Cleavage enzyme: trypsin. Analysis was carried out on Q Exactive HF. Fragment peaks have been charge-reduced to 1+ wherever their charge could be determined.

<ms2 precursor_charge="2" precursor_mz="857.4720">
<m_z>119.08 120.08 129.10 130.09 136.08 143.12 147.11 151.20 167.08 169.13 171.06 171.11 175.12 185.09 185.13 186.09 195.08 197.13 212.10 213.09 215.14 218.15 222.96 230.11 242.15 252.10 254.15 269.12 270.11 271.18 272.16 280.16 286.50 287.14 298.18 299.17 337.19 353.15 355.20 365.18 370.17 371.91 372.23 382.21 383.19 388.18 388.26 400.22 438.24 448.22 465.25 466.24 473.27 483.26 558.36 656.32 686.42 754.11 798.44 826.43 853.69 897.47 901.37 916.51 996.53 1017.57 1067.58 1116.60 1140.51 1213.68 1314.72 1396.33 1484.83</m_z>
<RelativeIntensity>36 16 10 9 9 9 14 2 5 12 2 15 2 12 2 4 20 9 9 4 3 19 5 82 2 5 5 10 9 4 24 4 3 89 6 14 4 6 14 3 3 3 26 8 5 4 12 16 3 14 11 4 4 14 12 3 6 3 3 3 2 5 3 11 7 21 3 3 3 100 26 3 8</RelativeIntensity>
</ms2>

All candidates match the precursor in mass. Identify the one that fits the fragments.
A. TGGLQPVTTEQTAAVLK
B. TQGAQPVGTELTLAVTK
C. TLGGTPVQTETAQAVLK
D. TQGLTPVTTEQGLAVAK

The answer is D, TQGLTPVTTEQGLAVAK. The number of matched b and y ions is 1 for A, 4 for B, 4 for C and 14 for D.

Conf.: 99%
Explained peaks: y1-H2O = 129.10 | y1-NH3 = 130.09 | GL-CO internal = 143.12 | y1 = 147.11 | PV-CO internal = 169.13 | GL internal = 171.11 | LA internal = 185.13 | QG internal = 186.09 | PV internal = 197.13 | b2-H2O = 212.10 | b2-NH3 = 213.09 | LT internal = 215.14 | y2 = 218.15 | b2 = 230.11 | GLA internal = 242.15 | GLT-H2O internal = 254.15 | b3-H2O = 269.12 | b3-NH3 = 270.11 | GLT internal = 272.16 | TPV-H2O internal = 280.16 | b3 = 287.14 | TPV internal = 298.18 | QGL internal = 299.17 | a4 = 372.23 | b4-H2O = 382.21 | b4-NH3 = 383.19 | y4 = 388.26 | b4 = 400.22 | b5-H2O = 483.26 | y6 = 558.36 | PVTTEQ internal = 656.32 | y7 = 686.42 | b8 = 798.44 | y9 = 916.51 | y10 = 1017.57 | y12 = 1213.68 | y13 = 1314.72 | y15 = 1484.83